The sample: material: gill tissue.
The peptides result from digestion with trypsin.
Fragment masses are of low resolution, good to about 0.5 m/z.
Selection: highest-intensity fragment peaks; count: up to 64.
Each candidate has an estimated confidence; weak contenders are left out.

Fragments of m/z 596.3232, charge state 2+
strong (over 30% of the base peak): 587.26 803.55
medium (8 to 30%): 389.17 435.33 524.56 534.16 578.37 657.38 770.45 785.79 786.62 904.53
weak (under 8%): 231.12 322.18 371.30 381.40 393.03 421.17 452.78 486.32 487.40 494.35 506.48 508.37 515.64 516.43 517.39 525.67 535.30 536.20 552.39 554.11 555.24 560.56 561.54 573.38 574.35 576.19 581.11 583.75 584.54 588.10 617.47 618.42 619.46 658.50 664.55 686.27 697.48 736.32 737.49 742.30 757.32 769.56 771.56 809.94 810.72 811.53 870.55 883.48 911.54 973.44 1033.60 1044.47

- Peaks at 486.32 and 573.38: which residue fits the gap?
  For a gap of 87.06, the match is serine (S), with residue mass 87.03.

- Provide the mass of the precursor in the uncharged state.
  1190.632 Da, calculated as (m/z − 1.00728) × 2.

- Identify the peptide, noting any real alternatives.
  SAETPSLAIFR
Assignment confidence: near certain

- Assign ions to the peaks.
  587.26 is precursor-H2O 2+, 803.55 is y7, 389.17 is b4, 904.53 is y8, 435.33 is y3, 322.18 is y2, 486.32 is b5, 506.48 is y4, 686.27 is b7, 1033.60 is y9, 870.55 is b9, 573.38 is b6, 757.32 is b8

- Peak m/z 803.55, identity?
  m/z 803.55 is identified as y7, representing the last 7 residues (PSLAIFR), charge 1+.

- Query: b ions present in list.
  b4, b5, b6, b7, b8 and b9.

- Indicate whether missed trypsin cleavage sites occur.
  No missed cleavages.

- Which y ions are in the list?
  y2, y3, y4, y7, y8 and y9.